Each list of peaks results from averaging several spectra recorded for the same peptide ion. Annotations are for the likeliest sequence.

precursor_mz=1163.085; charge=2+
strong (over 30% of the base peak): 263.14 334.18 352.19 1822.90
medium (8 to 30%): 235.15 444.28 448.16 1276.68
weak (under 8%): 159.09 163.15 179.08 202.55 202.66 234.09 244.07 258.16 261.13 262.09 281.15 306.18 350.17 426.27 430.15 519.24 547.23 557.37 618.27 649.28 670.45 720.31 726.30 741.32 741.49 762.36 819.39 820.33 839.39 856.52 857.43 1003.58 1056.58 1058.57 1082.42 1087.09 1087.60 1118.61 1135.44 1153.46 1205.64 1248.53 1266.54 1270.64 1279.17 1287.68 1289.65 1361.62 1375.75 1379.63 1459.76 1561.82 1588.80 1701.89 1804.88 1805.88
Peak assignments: {"444.28": "y4", "557.37": "y5", "670.45": "y6", "741.49": "y7", "856.52": "y8", "1003.58": "y9", "1118.61": "y10", "1205.64": "y11", "1276.68": "y12", "1375.75": "y13", "1561.82": "y14", "1822.90": "y16", "426.27": "y4-H2O", "1804.88": "y16-H2O", "1805.88": "y16-NH3", "430.15": "internal-C(cam)TW-H2O", "448.16": "internal-C(cam)TW", "547.23": "internal-C(cam)TWV", "159.09": "W immonium"}
Best match: M(ox)QVKC(cam)TWVASDFDALIPSLK [high, 99%]
Mods: oxidation on M1 and carbamidomethylation on C5 | Elemental formula: C104H165N25O31S2 | Stretches of unproven order: M1-K4, C5-T6, P17-K20

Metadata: This sample is of Escherichia coli origin. The fragmentation method was HCD.